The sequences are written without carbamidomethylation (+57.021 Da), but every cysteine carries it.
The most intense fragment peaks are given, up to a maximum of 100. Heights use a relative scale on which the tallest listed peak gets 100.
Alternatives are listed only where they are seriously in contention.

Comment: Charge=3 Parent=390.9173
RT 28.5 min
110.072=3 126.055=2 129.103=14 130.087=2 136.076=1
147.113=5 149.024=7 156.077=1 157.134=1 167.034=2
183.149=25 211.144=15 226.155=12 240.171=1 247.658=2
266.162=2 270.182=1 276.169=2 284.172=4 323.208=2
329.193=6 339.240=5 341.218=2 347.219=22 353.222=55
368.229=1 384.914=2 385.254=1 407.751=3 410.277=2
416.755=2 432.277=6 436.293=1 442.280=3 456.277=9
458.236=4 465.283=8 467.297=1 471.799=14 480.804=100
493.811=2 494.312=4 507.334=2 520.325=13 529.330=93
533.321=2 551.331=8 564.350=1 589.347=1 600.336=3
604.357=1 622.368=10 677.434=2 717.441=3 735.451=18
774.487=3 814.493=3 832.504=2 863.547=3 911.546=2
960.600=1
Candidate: LPPKLAGPLHK [99%]
PTMs: none; Calculated mass: 1169.7285 Da; Mass error: +1.4 ppm; Bonds covered: 10 of 10; From protein: Ankyrin repeat and MYND domain-containing protein 2 (ANKMY2, Q8IV38); Organism: Homo sapiens; Precursor neutral mass: 1169.730 Da; Residues the ladder does not order: none
Annotated peaks: 110.072 imm H, 129.103 y1-H2O, 130.087 y1-NH3, 147.113 y1, 183.149 a2, 211.144 b2, 226.155 PK internal, 247.658 y4++, 266.162 y2-H2O, 276.169 y5++, 284.172 y2, 323.208 PPK internal, 339.240 PKL internal, 353.222 y10+++, 368.229 y7++, 384.914 precursor-H2O+++, 410.277 PKLA internal, 432.277 y8++, 436.293 b4, 467.297 PKLAG internal, 480.804 y9++, 494.312 y4, 529.330 y10++, 551.331 y5, 564.350 PPKLAG internal, 622.368 y6, 677.434 b7, 735.451 y7, 774.487 b8, 863.547 y8, 960.600 y9

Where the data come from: Sample from Homo sapiens. Proteolytic enzyme: trypsin. Fragmentation | HCD.